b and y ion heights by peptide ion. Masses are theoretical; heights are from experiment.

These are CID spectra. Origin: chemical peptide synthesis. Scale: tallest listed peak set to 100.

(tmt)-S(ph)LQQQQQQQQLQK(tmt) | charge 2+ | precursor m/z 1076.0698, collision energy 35
(376.276,83) (y1),(397.169,20) (b1),(501.301,10) (y6^2),
(504.334,55) (y2),(510.253,2) (b2),(617.418,60) (y3),
(629.359,2) (y8^2),(638.311,59) (b3),(745.477,76) (y4),
(757.418,4) (y10^2),(766.370,50) (b4),(821.447,2) (y11^2),
(873.536,75) (y5),(877.989,10) (y12^2),(894.428,60) (b5),
(1001.594,100) (y6),(1022.487,50) (b6),(1129.653,76) (y7),
(1150.546,41) (b7),(1257.711,76) (y8),(1278.604,35) (b8),
(1385.770,87) (y9),(1406.663,29) (b9),(1513.828,67) (y10),
(1534.721,23) (b10),(1641.887,25) (y11),(1647.805,18) (b11),
(1754.971,30) (y12),(1775.864,36) (b12)

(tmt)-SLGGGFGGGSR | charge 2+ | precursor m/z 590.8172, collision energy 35
(175.119,11) (y1),(262.151,2) (y2),(317.202,56) (b1),
(319.172,2) (y3),(376.194,5) (y4),(430.286,45) (b2),
(432.720,2) (y10^2),(433.215,14) (y5),(487.308,25) (b3),
(544.329,22) (b4),(580.284,5) (y6),(601.351,33) (b5),
(637.305,13) (y7),(694.327,24) (y8),(748.419,60) (b6),
(751.348,100) (y9),(805.441,45) (b7),(862.462,39) (b8),
(864.432,68) (y10),(919.484,37) (b9),(1006.516,44) (b10)

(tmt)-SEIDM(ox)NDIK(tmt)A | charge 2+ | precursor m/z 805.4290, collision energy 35
(446.245,25) (b2),(447.313,25) (y2),(559.329,17) (b3),
(560.397,100) (y3),(674.356,100) (b4),(675.424,25) (y4),
(760.905,17) (b9^2),(936.502,50) (y6),(1050.461,58) (b7),
(1051.529,33) (y7),(1163.545,8) (b8),(1164.613,8) (y8)

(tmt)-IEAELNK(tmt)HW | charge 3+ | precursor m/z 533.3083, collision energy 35
(205.097,3) (y1),(342.156,15) (y2),(343.254,5) (b1),
(350.211,4) (y3^2),(407.232,5) (y4^2),(463.774,34) (y5^2),
(472.297,51) (b2),(528.295,9) (y6^2),(543.334,3) (b3),
(563.814,7) (y7^2),(628.884,100) (b7^2),(672.377,23) (b4),
(697.414,34) (b8^2),(699.414,4) (y3),(785.461,6) (b5),
(813.457,2) (y4),(899.504,2) (b6)

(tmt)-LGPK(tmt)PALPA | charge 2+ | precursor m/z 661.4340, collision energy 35
(343.254,5) (b1),(400.276,3) (b2),(413.273,2) (y6^2),
(427.797,7) (b4^2),(476.323,1) (b5^2),(511.842,48) (b6^2),
(568.384,100) (b7^2),(616.910,2) (b8^2),(854.586,5) (b4),
(922.592,3) (y7),(979.614,9) (y8),(1022.676,3) (b6),
(1135.760,9) (b7)

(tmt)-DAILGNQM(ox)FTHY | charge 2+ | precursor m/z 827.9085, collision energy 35
(319.140,24) (y2),(345.197,33) (b1),(416.234,14) (b2),
(420.188,12) (y3),(529.318,24) (b3),(567.256,7) (y4),
(620.295,2) (y10^2),(642.402,36) (b4),(655.814,17) (y11^2),
(699.424,14) (b5),(714.292,40) (y5),(737.372,100) (b11^2),
(813.467,19) (b6),(941.525,19) (b7),(956.393,7) (y7),
(1013.415,14) (y8),(1088.561,17) (b8),(1126.499,19) (y9),
(1235.629,21) (b9),(1239.583,10) (y10),(1310.620,10) (y11),
(1336.677,36) (b10)

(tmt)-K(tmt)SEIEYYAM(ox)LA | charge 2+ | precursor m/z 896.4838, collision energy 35
(350.174,1) (y3),(523.318,6) (b5^2),(587.428,2) (b1),
(604.850,11) (b6^2),(674.460,1) (b2),(686.382,21) (b7^2),
(721.900,53) (b8^2),(795.418,100) (b9^2),(803.503,15) (b3),
(851.960,65) (b10^2),(916.587,3) (b4),(1045.629,7) (b5),
(1208.693,7) (b6),(1371.756,6) (b7),(1442.793,5) (b8)

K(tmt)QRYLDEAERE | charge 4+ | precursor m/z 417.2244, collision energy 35
(148.060,4) (y1),(217.106,2) (y3^2),(243.666,4) (b2^2),
(252.624,18) (y4^2),(269.168,1) (b4^3),(304.162,18) (y2),
(306.862,2) (b5^3),(317.146,5) (y5^2),(321.716,5) (b3^2),
(345.205,62) (b6^3),(374.659,6) (y6^2),(388.219,88) (b7^3),
(394.191,6) (y9^3),(403.248,13) (b4^2),(411.898,2) (b8^3),
(431.201,1) (y7^2),(433.204,82) (y3),(436.877,2) (y10^3),
(454.912,6) (b9^3),(459.790,18) (b5^2),(486.324,6) (b2),
(504.241,40) (y4),(506.946,11) (b10^3),(512.733,1) (y8^2),
(517.303,51) (b6^2),(581.825,100) (b7^2),(590.783,2) (y9^2),
(617.343,9) (b8^2),(633.284,8) (y5),(748.311,1) (y6)

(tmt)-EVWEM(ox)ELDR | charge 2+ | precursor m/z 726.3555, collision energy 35
(290.146,5) (y2),(359.213,65) (b1),(403.230,27) (y3),
(458.281,40) (b2),(497.719,3) (y7^2),(644.361,19) (b3),
(679.308,27) (y5),(773.403,69) (b4),(808.351,5) (y6),
(920.439,7) (b5),(994.430,37) (y7),(1049.481,33) (b6),
(1093.498,68) (y8),(1162.565,9) (b7),(1277.592,100) (b8)

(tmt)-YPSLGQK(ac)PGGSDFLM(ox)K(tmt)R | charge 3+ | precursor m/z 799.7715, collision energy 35
(340.210,1) (y3^2),(393.234,32) (b1),(470.286,24) (y5^2),
(490.286,2) (b2),(523.298,10) (b7^2),(527.799,1) (y6^2),
(532.377,2) (y2),(571.315,2) (y7^2),(577.318,4) (b3),
(599.826,3) (y8^2),(628.337,2) (y9^2),(628.845,2) (b10^2),
(672.361,4) (b11^2),(676.863,23) (y10^2),(679.412,2) (y3),
(690.402,8) (b4),(729.875,8) (b12^2),(747.424,8) (b5),
(761.916,5) (y11^2),(792.496,2) (y4),(803.409,2) (b13^2),
(825.945,1) (y12^2),(854.456,11) (y13^2),(859.951,12) (b14^2),
(875.482,20) (b6),(910.998,4) (y14^2),(939.565,5) (y5),
(954.514,5) (y15^2),(1003.041,100) (y16^2),(1045.588,29) (b7),
(1054.592,2) (y6),(1112.098,15) (b16^2),(1141.624,1) (y7),
(1142.641,1) (b8),(1198.645,2) (y8),(1199.662,2) (b9),
(1255.667,2) (y9),(1256.684,2) (b10),(1343.716,1) (b11),
(1352.719,12) (y10),(1458.743,19) (b12)

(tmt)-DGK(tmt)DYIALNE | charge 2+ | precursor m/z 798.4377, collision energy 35
(262.103,2) (y2),(345.197,12) (b1),(375.187,1) (y3),
(402.219,3) (b2),(446.225,1) (y4),(519.287,25) (b5^2),
(559.309,1) (y5),(575.829,48) (b6^2),(597.832,7) (y8^2),
(611.348,85) (b7^2),(667.890,72) (b8^2),(722.372,7) (y6),
(724.911,100) (b9^2),(759.477,2) (b3),(874.503,26) (b4),
(1037.567,4) (b5),(1150.651,8) (b6),(1221.688,7) (b7),
(1251.678,17) (y9),(1334.772,3) (b8)